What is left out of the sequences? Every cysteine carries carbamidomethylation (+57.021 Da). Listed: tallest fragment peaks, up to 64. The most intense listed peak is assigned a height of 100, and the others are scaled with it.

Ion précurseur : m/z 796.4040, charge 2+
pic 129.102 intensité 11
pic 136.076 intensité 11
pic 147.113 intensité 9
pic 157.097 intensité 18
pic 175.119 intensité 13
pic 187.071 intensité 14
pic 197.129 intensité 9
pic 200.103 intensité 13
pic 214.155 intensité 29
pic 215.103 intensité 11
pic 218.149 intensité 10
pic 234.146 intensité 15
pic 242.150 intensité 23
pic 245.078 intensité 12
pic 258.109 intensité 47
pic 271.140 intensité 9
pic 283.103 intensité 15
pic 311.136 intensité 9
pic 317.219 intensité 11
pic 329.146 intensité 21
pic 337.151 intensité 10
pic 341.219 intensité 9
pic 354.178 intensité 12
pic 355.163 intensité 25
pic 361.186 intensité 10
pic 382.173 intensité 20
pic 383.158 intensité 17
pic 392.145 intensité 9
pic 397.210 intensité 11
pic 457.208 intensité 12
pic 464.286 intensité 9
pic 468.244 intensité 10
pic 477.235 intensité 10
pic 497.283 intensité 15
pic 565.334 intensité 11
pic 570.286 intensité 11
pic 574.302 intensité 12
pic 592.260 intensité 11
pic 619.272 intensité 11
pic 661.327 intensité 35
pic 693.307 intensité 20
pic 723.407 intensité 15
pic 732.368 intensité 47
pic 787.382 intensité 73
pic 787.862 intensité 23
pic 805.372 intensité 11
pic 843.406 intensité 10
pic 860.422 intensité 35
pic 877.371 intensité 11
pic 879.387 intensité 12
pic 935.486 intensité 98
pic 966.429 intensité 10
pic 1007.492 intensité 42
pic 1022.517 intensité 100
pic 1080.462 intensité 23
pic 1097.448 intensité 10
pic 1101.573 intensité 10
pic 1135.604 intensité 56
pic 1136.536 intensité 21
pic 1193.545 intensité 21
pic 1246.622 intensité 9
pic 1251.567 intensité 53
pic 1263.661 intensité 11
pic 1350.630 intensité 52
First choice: ADAAQLSPDSATFVAK (confidence 0.99)
Monoisotopic mass: 1590.7890 Da | Protein: Coatomer protein complex, subunit alpha, putative (TGME49_240650, A0A125YGM1) | Protein positions: 973-988 | Residues the ladder does not order: A1-D2, P8-D9, S10-A11
What each peak is: 129.102 [y1-H2O]; 147.113 [y1]; 187.071 [b2]; 218.149 [y2]; 258.109 [b3]; 271.140 [internal AAQ]; 311.136 [b4-H2O]; 317.219 [y3]; 329.146 [b4]; 457.208 [b5]; 464.286 [y4]; 468.244 [y9++]; 565.334 [y5]; 570.286 [b6]; 619.272 [internal PDSATF]; 723.407 [y7]; 935.486 [y9]; 1022.517 [y10]; 1135.604 [y11]; 1246.622 [y12-NH3]; 1263.661 [y12]

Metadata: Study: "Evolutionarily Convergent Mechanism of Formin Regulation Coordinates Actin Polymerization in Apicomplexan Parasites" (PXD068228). Biological source: Toxoplasma gondii ME49. Sample conditions: strain: ME49; extract: in-gel tryptic digest. The digesting enzyme was trypsin. Note that the instrument was Orbitrap Eclipse.